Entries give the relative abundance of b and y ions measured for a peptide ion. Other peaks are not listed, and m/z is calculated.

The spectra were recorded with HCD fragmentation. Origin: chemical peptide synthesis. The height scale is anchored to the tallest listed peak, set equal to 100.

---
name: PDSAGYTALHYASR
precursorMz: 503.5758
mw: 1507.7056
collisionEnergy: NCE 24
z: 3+
mz: [175.119,213.087,300.119,317.159,333.188,371.156,409.219,459.743,496.251,507.238,541.275,569.786,605.304,633.310,648.820,706.334,746.394,763.326,817.432]
intensity: [6,28,6,9,6,3,4,7,14,5,8,24,16,17,100,38,5,3,6]
ion: ["y1","b2","b3","y5 2+","y3","b4","y7 2+","y8 2+","y4","b10 2+","y9 2+","y10 2+","y11 2+","y5","y12 2+","y13 2+","y6","b8","y7"]

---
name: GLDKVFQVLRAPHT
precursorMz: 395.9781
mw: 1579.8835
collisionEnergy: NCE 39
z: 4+
mz: [120.066,171.113,257.124,347.703,354.177,397.238,414.235,425.214,444.253,461.267,513.303,534.801,581.315,584.335,648.383,694.399,793.468,921.526,1068.595]
intensity: [46,49,63,8,49,10,7,14,26,71,34,35,32,11,9,80,100,69,21]
ion: ["y1","b2","y2","y6 2+","y3","y7 2+","b4","y4","b8 2+","y8 2+","b5","y9 2+","y5","y10 2+","y11 2+","y6","y7","y8","y9"]

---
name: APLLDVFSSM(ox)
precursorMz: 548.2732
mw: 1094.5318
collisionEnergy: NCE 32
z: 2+
mz: [166.053,169.097,253.085,282.181,340.117,395.265,510.292,609.361,756.429]
intensity: [100,14,45,11,12,7,16,22,7]
ion: ["y1","b2","y2","b3","y3","b4","b5","b6","b7"]

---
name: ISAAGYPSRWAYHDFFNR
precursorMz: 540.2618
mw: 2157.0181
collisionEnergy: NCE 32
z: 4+
mz: [175.119,201.123,272.160,289.162,418.196,419.193,436.230,499.728,500.237,532.588,583.299,586.943,605.950,623.962,629.629,653.308,682.319,698.326,706.336,749.852,798.379,835.385,879.910,908.421,935.439,943.940,979.458,998.448,1069.485]
intensity: [7,16,1,1,16,3,5,3,1,15,25,4,7,1,26,16,16,28,1,3,100,10,11,46,2,30,1,5,1]
ion: ["y1","b2","b3","y2","y6 2+","y9 3+","y3","y7 2+","y11 3+","y12 3+","y4","y13 3+","y14 3+","b16 3+","y15 3+","y16 3+","y17 3+","y5","y10 2+","y11 2+","y12 2+","y6","y13 2+","y14 2+","b16 2+","y15 2+","y16 2+","y7","y8"]

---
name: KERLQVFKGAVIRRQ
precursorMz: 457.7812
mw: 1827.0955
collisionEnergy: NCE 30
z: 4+
mz: [147.076,303.178,309.866,328.198,358.889,371.738,377.732,391.912,400.248,414.246,451.266,464.296,524.327,537.830,567.341,651.394,655.389,707.936,901.525]
intensity: [18,2,2,3,5,1,4,1,31,1,2,46,16,52,100,2,3,2,2]
ion: ["y1","y2","y8 3+","b5 2+","y9 3+","y6 2+","b6 2+","y10 3+","y7 2+","b3","b7 2+","y8 2+","y13 3+","y9 2+","y14 3+","y11 2+","b5","y12 2+","b7"]

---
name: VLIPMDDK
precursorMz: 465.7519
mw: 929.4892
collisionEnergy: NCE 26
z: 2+
mz: [147.113,213.160,262.140,303.134,326.244,359.676,377.167,508.207,605.260,718.344,831.428]
intensity: [1,62,6,6,5,6,6,4,100,43,6]
ion: ["y1","b2","y2","y5 2+","b3","y6 2+","y3","y4","y5","y6","y7"]

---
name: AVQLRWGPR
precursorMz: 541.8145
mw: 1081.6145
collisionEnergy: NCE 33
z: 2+
mz: [171.113,175.119,272.172,299.171,329.193,392.732,412.255,456.762,515.273,568.357,811.457,908.510]
intensity: [27,100,11,41,22,8,9,17,47,20,23,18]
ion: ["b2","y1","y2","b3","y3","y6 2+","b4","y7 2+","y4","b5","b7","b8"]

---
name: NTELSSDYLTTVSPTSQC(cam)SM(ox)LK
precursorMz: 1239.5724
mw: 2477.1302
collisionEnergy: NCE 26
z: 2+
mz: [216.098,345.140,458.225,654.295,747.316,782.354,869.386,910.379,1023.463,1067.486,1124.511,1154.518,1253.586,1324.627,1354.634,1411.659,1455.682,1568.766,1933.888]
intensity: [11,5,10,4,5,3,5,13,13,42,4,100,24,3,24,3,34,15,4]
ion: ["b2","b3","b4","y5","b7","y6","y7","b8","b9","y9","b10","y10","y11","b12","y12","b13","y13","y14","y17"]

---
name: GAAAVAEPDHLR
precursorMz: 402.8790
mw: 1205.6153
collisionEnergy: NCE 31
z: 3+
mz: [129.066,175.119,200.103,271.140,288.203,319.174,383.696,419.214,425.262,468.749,504.267,540.289,637.342,766.384,837.421]
intensity: [32,14,27,9,7,61,5,20,30,14,11,9,100,19,51]
ion: ["b2","y1","b3","b4","y2","y5 2+","y6 2+","y7 2+","y3","y8 2+","y9 2+","y4","y5","y6","y7"]